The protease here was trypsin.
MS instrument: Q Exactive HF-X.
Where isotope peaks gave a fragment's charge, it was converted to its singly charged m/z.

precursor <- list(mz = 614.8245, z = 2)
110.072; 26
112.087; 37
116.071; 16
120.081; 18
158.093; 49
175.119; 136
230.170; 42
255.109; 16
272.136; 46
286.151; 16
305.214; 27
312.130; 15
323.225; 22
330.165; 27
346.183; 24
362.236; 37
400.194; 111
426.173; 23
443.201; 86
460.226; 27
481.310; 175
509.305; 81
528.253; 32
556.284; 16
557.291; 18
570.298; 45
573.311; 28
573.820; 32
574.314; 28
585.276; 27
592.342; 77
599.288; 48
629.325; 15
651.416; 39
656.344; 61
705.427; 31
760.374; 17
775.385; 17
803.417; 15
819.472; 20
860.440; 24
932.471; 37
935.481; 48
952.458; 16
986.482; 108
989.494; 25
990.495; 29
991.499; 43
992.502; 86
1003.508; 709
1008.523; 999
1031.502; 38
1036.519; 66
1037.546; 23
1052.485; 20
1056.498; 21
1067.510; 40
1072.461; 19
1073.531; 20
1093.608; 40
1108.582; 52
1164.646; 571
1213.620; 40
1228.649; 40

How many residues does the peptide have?
Number of residues: 8.

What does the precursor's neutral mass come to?
1227.634 Da, the result of (m/z minus 1.00728) times 2.

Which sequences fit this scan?
(+304.21)-GFM(+15.99)INGNR
Chance of being right: 99%
Also possible: none found

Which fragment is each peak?
112.09 is immonium R-NH3, 120.08 is immonium F, 158.09 is y1-NH3, 175.12 is y1, 272.14 is y2-NH3, 305.21 is cleaved tag, 346.18 is y3, 362.24 is b1, 443.20 is y4-NH3, 460.23 is y4, 481.31 is a2, 509.31 is b2, 556.28 is y5-NH3, 573.31 is y5, 592.34 is b3-CH4SO, 656.34 is b3, 705.43 is b4-CH4SO, 803.42 is y7-CH4SO, 819.47 is b5-CH4SO, 1036.52 is b7-H2O, 1228.65 is parent